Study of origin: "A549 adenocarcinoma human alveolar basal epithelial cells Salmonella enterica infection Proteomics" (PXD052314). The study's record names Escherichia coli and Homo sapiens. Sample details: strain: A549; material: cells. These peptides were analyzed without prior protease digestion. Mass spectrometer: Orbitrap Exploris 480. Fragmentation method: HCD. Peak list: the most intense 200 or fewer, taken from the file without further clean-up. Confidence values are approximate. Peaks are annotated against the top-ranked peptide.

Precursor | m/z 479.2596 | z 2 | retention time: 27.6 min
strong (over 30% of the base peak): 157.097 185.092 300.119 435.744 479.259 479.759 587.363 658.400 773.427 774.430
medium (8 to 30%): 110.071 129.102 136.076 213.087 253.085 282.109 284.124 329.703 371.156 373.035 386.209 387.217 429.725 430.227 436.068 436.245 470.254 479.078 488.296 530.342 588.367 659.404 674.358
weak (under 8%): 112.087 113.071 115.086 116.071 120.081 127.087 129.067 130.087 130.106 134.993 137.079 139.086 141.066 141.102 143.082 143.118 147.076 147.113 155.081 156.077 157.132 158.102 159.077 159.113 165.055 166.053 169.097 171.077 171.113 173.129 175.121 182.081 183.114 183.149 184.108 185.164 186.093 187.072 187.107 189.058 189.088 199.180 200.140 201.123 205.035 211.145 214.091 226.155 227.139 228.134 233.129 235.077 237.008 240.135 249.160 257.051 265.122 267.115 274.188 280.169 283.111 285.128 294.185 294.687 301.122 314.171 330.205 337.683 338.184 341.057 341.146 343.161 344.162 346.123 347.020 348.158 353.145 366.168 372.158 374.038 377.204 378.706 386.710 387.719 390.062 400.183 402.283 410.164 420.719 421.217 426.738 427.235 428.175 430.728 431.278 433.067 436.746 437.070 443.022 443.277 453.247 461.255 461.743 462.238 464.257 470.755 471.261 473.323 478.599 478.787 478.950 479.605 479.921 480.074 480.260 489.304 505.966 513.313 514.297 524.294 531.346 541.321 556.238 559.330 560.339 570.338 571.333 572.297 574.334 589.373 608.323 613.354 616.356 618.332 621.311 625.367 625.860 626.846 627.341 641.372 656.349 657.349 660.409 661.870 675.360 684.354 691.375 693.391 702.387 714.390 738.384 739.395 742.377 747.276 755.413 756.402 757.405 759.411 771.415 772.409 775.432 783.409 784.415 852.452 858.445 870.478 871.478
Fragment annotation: 274.19: y2; 402.28: y3; 473.32: y4; 530.34: y5; 587.36: y6; 294.19: y6^2; 658.40: y7; 329.70: y7^2; 773.43: y8; 387.22: y8^2; 870.48: y9; 435.74: y9^2; 185.09: b2; 300.12: b3; 371.16: b4; 428.18: b5; 556.24: b7; 420.72: b9^2; 513.31: y5-NH3; 570.34: y6-NH3; 641.37: y7-NH3; 755.41: y8-H2O; 756.40: y8-NH3; 378.71: y8-NH3^2; 426.74: y9-H2O^2; 282.11: b3-H2O; 353.15: b4-H2O; 410.16: b5-H2O; 157.10: a2; 343.16: a4; 400.18: a5; 470.25: prec-H2O^2; 479.26: prec^2; 129.07: int. AG; 159.08: int. DA-CO; 187.07: int. DA; 200.14: int. AK; 213.09: int. PD; 284.12: int. PDA; 341.15: int. PDAG; 112.09: R-NH3 immonium; 158.10: a2+i; 186.09: b2+i; 214.09: int. PD+i; 283.11: b3-H2O+i; 285.13: int. PDA+i; 294.69: y6^2+i; 301.12: b3+i; 330.21: y7^2+i; 344.16: a4+i; 372.16: b4+i; 387.72: y8^2+i; 436.25: y9^2+i; 436.75: y9^2+2i; 470.76: prec-H2O^2+i; 471.26: prec-H2O^2+2i; 479.76: prec^2+i; 480.26: prec^2+2i; 531.35: y5+i; 588.37: y6+i; 589.37: y6+2i; 659.40: y7+i; 660.41: y7+2i; 757.41: y8-NH3+i; 774.43: y8+i; 775.43: y8+2i; 871.48: y9+i
Proposed sequence: SPDAGGAKRV
ID confidence: 0.99
Next best: none found
Mods: none | Calculated monoisotopic mass: 956.5039 Da | Error: +0.7 ppm | Matched intensity: 72% | Order not shown by the fragments: none